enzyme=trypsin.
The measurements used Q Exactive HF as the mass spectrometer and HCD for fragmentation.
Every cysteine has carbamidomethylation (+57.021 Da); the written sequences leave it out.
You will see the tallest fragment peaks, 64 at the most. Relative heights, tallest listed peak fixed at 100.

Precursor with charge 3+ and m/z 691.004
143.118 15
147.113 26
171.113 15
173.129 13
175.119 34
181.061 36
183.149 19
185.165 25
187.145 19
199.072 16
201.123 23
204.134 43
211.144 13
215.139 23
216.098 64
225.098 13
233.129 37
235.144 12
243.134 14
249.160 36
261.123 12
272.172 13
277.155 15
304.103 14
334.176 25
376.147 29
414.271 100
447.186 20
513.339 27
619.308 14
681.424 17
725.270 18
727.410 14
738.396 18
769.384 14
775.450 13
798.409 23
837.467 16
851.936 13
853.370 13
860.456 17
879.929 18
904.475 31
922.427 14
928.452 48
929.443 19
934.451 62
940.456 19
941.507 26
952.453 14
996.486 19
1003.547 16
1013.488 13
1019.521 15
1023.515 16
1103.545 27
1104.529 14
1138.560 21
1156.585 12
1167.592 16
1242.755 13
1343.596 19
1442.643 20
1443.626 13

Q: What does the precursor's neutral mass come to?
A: Subtract 1.00728 from the m/z and multiply the result by 3: 2069.990 Da.

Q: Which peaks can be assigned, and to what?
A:
147.113 → y1
204.134 → y2
414.271 → y4
513.339 → y5
904.475 → y8
1003.547 → y9
798.409 → y14²⁺
879.929 → y15²⁺
928.452 → y16²⁺
619.308 → y16³⁺
216.098 → b2
1443.626 → b12
934.451 → b16²⁺
199.072 → b2-NH3
376.147 → internal PYD
447.186 → internal PYDA

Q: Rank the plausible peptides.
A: SQPYDAYDKVEFDVPIGK - high, 99%